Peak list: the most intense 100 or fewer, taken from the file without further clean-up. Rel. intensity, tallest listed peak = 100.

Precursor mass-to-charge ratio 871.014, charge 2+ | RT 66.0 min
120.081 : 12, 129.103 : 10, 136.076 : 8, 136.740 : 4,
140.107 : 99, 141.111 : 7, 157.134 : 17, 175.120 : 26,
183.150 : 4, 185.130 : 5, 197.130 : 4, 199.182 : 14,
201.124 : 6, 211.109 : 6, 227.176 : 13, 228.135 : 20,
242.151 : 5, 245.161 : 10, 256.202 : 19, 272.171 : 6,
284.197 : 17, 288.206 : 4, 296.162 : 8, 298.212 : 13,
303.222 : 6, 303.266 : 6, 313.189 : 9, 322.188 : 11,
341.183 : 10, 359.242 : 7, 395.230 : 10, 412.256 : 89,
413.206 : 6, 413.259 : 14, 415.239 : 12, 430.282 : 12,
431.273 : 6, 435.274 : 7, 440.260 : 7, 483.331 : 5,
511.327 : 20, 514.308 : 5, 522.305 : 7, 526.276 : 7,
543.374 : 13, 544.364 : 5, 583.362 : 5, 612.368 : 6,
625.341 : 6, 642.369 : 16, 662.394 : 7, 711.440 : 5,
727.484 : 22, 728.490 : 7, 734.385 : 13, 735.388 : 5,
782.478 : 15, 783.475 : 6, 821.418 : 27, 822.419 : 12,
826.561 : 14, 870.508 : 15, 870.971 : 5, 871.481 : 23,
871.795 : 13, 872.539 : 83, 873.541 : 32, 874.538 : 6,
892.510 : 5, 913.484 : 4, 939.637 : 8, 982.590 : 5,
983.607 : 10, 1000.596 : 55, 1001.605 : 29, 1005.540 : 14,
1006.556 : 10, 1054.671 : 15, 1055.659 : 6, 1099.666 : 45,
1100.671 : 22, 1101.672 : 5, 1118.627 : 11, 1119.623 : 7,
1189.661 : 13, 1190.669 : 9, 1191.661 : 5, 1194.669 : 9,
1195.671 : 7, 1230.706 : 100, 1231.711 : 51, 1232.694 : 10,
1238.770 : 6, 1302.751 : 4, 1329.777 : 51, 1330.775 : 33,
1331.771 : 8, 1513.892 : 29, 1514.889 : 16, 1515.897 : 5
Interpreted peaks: 175.120 = y1+, 322.188 = y2+, 435.274 = y3+, 662.394 = y5+, 1000.596 = y8+, 1099.666 = y9+, 1230.706 = y10+, 1329.777 = y11+, 1513.892 = y12+, 228.135 = b2+, 412.256 = b3+, 511.327 = b4+, 642.369 = b5+, 211.109 = b2-NH3+, 395.230 = b3-NH3+, 625.341 = b5-NH3+, 483.331 = a4+, 199.182 = internal LI-CO, 227.176 = internal LI, 256.202 = internal K(prop)V-CO, 284.197 = internal K(prop)V, 313.189 = internal QK(prop), 415.239 = internal K(prop)VM, 514.308 = internal K(prop)VMV, 120.081 = immonium F, 413.259 = b3+ 13C, 1001.605 = y8+ 13C, 1100.671 = y9+ 13C, 1101.672 = y9+ 13C2, 1231.711 = y10+ 13C, 1330.775 = y11+ 13C, 1331.771 = y11+ 13C2, 1514.889 = y12+ 13C, 1515.897 = y12+ 13C2
Possible sequences: {"VQK(prop)VMVQPINLIFR": "90%"}
Modified residues: propionylation on K3 | Elemental formula: C81H137N21O19S | Intensity explained: 50% | Bond coverage: 9 of 13 | Protein: Small nuclear ribonucleoprotein E (SNRPE, P62304) | Protein positions: 10-23 | Residues whose order the peaks leave open: V1-Q2, Q7-I9, N10-L11

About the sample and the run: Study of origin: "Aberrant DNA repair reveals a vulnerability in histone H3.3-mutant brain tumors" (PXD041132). Origin (species): Homo sapiens. Sample details: strain: U2OS; material: cells (histone gel bands from total extract). Enzyme used for proteolysis: trypsin. Fragmentation by HCD; spectra measured on Q Exactive HF.